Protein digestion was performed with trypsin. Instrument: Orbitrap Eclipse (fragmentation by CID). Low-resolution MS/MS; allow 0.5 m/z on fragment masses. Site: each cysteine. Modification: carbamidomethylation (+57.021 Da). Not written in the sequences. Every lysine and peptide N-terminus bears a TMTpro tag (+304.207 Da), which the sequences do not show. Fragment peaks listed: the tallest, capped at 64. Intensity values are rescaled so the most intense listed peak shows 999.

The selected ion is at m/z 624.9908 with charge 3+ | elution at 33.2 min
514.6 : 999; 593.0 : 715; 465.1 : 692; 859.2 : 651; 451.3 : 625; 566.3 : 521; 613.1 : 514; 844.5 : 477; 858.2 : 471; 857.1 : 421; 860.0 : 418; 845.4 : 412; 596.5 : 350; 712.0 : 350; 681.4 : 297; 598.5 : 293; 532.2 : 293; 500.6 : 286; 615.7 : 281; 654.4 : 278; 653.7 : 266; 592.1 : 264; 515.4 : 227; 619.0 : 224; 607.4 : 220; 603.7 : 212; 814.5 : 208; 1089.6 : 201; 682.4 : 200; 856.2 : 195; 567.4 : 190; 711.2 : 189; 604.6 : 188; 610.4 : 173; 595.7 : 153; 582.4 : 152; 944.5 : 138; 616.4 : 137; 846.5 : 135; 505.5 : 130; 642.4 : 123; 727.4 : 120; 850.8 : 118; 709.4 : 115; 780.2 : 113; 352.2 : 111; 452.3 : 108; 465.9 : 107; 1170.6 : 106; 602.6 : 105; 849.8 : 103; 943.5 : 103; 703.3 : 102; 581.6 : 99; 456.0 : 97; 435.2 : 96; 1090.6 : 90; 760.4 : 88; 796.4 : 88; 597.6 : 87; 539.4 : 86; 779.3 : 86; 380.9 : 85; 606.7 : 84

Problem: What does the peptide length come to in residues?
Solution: It has 12 residues.

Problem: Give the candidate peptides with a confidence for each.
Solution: DAFASTSEGHDK
Probability: 0.98
Also possible: n/a

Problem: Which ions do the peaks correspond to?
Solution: 352.2: y3^2+, 380.9: y4^2+, 451.3: y1, 452.3: y1 isotope, 539.4: y7^2+, 566.3: y2, 567.4: y2 isotope, 610.4: a3, 654.4: b10^2+, 703.3: y3, 709.4: b4, 712.0: b11^2+, 727.4: y11^2+, 760.4: y4, 796.4: b5, 1170.6: b9

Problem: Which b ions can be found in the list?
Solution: b4, b5, b9, b10 and b11.

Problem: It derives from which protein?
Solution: Soluble lamin-associated protein of 75 kDa (FAM169A, Q9Y6X4), residues 310 to 321.

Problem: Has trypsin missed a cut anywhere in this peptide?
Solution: It has none.

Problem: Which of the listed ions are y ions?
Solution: y1, y2, y3, y4, y7 and y11.